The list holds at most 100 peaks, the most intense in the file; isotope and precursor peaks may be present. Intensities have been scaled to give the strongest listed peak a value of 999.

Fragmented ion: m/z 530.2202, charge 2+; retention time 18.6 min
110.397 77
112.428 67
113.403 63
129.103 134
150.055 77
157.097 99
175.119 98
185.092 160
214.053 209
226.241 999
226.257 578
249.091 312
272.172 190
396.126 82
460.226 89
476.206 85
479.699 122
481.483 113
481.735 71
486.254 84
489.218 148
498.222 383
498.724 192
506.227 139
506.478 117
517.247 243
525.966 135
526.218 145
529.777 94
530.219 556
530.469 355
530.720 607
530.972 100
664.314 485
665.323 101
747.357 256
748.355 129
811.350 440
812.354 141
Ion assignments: y1+ (175.12); y4+ (460.23); y5+ (517.25); y6+ (664.31); y7+ (811.35); y8++ (479.70); b2+ (249.09); b3+ (396.13); y7-CH4SO+ (747.36); b2-CH4SO+ (185.09); p-CH4SO++ (498.22); p++ (530.22); p-CH4SO++ M+1 (498.72); p++ M+1 (530.72); y7-CH4SO+ M+1 (748.36); y7+ M+1 (812.35)
Best candidate: TM[Oxidation]M[Oxidation]FGGNNR
Certainty: 99%
Modified residues: oxidation on M2 and oxidation on M3; Calculated monoisotopic mass: 1058.4274 Da; Matched intensity: 51%

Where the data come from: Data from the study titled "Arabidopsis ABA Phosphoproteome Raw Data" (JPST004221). Source species: Arabidopsis thaliana. Sample details: strain: Col-0; genotype: wild type; material: root; treatment: abscisic acid (ABA); dose: 50 µM; time: 0 min; extract: phosphopeptide enrichment (HAMMOC). Digestion: trypsin. Fragmentation by HCD; spectra measured on Q Exactive.